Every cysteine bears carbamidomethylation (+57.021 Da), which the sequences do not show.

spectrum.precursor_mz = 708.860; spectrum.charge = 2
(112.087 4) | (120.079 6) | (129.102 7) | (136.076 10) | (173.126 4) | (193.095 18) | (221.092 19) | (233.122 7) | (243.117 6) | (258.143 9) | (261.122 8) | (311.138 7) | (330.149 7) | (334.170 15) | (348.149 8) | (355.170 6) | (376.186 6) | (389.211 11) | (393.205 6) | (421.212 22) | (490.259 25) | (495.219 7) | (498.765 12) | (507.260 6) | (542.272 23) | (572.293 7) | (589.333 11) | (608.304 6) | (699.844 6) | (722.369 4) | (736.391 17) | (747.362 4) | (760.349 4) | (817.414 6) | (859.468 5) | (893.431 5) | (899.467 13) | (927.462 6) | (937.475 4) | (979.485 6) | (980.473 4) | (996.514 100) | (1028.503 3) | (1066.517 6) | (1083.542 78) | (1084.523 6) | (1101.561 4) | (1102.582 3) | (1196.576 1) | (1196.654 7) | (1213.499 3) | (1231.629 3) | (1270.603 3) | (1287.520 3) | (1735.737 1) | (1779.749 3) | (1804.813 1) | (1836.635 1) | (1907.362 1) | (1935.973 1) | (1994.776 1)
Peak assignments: y3 389.21; y4 490.26; y5 589.33; y6 736.39; y7 899.47; y8 996.51; y8^2 498.77; y9 1083.54; y9^2 542.27; y10 1196.65; b2 221.09; b3 334.17; b4 421.21; b8 927.46; b9 1028.50; b11 1270.60; y1-18 129.10; y2-17 258.14; y5-17 572.29; y8-17 979.49; y9-17 1066.52; a2 193.10; precursor-18^2 699.84; int(PY) 261.12; int(YF) 311.14; int(SPYF) 495.22; int(PYFV) 507.26; int(PYFVT) 608.30; F immonium 120.08; Y immonium 136.08
Best match: GYISPYFVTNQK
Chance of being right: 99%
Other possibilities: none in contention
Modified residues: none
Theoretical neutral mass: 1415.7085 Da
Bonds covered: 9 of 11
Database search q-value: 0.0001
Measured neutral mass: 1415.705 Da

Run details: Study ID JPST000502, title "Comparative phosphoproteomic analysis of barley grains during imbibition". The study asks how after-ripening, which reduces grain dormancy, changes phosphosignaling in barley embryos during water imbibition. Freshly harvested and after-ripened half-grains were imbibed for 0, 1, 3 and 10 h, and the phosphoproteomes of the dissected embryos were compared. Sample conditions: organism: Hordeum vulgare; strain: Golden Promise; material: embryo; extract: phosphopeptide enrichment (HAMMOC, titania). Protease: trypsin. Measured on TripleTOF 5600.